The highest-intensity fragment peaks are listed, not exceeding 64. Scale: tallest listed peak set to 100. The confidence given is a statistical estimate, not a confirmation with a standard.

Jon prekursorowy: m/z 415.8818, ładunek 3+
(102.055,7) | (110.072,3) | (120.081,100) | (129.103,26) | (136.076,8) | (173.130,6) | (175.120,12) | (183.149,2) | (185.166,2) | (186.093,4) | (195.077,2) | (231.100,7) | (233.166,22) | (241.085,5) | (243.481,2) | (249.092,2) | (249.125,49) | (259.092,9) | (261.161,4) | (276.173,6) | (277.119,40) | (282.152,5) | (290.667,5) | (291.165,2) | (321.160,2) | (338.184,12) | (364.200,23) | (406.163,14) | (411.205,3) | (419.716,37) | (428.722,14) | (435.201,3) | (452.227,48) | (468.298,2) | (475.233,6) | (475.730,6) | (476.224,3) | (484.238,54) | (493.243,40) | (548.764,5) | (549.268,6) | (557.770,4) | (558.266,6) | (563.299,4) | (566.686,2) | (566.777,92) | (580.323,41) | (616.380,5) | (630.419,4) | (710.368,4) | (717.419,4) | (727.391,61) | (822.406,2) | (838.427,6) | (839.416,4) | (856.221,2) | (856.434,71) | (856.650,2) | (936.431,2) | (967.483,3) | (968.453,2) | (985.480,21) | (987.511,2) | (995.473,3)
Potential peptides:
#1 IFEEFKNYR - 0.99
Modified residues: none
Theoretical neutral mass: 1244.6190 Da
Error: +3.7 ppm
Matched intensity: 88%
Cleavages seen: 8 of 8
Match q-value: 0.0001
Protein match: Uncharacterized protein (SAMN02745219_02005, A0A1M6HG52)
Protein positions: 129-137
Assigned peaks: 102.06 = immonium E; 120.08 = immonium F; 136.08 = immonium Y; 175.12 = y1; 231.10 = int. EE-CO; 233.17 = a2; 241.09 = int. EE-H2O; 249.13 = int. FE-CO; 259.09 = int. EE; 261.16 = b2; 276.17 = int. FK; 277.12 = int. FE; 282.15 = y4-NH3^2; 290.67 = y4^2; 321.16 = y2-NH3; 338.18 = y2; 364.20 = y5^2; 406.16 = int. FEE; 419.72 = y6-H2O^2; 428.72 = y6^2; 435.20 = y3-NH3; 452.23 = y3; 484.24 = y7-H2O^2; 493.24 = y7^2; 557.77 = y8-H2O^2; 558.27 = y8-NH3^2; 563.30 = y4-NH3; 566.78 = y8^2; 580.32 = y4; 710.37 = y5-NH3; 727.39 = y5; 838.43 = y6-H2O; 839.42 = y6-NH3; 856.43 = y6; 968.45 = y7-NH3; 985.48 = y7

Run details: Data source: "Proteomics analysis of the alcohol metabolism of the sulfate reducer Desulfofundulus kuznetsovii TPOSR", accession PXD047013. Sample species: Desulfofundulus sp. TPOSR. Sample conditions: strain: TPOSR (DSM 110707); genome: GCF_011393055.1; material: cells; treatment: lactate (20 mM) as electron donor; time: mid-exponential phase. Protease for the digest: trypsin. Precursors were fragmented using HCD; instrument: Orbitrap Exploris 480.